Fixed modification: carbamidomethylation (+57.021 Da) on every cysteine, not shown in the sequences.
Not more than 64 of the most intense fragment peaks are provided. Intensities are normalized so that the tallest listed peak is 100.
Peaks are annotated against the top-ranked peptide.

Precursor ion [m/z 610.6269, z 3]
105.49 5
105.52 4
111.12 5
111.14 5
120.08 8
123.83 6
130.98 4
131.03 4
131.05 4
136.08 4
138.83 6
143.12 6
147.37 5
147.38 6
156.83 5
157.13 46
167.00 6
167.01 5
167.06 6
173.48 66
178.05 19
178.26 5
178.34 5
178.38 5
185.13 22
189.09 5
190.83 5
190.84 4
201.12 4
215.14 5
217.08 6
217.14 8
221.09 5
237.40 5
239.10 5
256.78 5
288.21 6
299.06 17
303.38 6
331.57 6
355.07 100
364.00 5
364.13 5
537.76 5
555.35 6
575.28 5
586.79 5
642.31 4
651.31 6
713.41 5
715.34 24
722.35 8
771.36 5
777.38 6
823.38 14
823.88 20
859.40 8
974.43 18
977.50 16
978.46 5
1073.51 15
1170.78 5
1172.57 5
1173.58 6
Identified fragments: immonium F at 120.08; a2 at 157.13; b2 at 185.13; y5 at 575.28; y10++ at 586.79; y11-H2O++ at 642.31; y11++ at 651.31; y13++ at 715.34; y6 at 722.35; y14-NH3++ at 771.36; y15++ at 823.38; y15++ iso1 at 823.88; y7 at 859.40; y8 at 974.43; y9 at 1073.51; y10 at 1172.57; y10 iso1 at 1173.58
ID: ALSEGAEVVDHFGRDEV
How sure: confident, 99%
Modified residues: none
Molecular formula: C78H120N22O29
Calculated monoisotopic mass: 1828.8592 Da
Explained intensity: 33%
Bond coverage: 9 of 16
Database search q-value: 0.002
Protein: sulfate adenylyltransferase (sat, Q72CI8)
Protein positions: 383-399
Neutral mass: 1828.859 Da
Peptide ends: one end was not made by the enzyme
Order not fixed by the main ion series: A1-L2, S3-E4, G5-A6, G13-V17

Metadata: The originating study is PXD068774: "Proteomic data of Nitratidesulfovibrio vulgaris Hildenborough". The origin of the sample is Nitratidesulfovibrio vulgaris str. Hildenborough. The sample: strain: Hildenborough DSM 644; material: whole cell pellet; treatment: no sulfamethoxazole; dose: 0 µM; medium: hydrogen, acetate, sulfate; time: day 31, late stationary phase; extract: tryptic digest of crude extract. For digestion, trypsin was used. These are HCD spectra acquired on Orbitrap Fusion.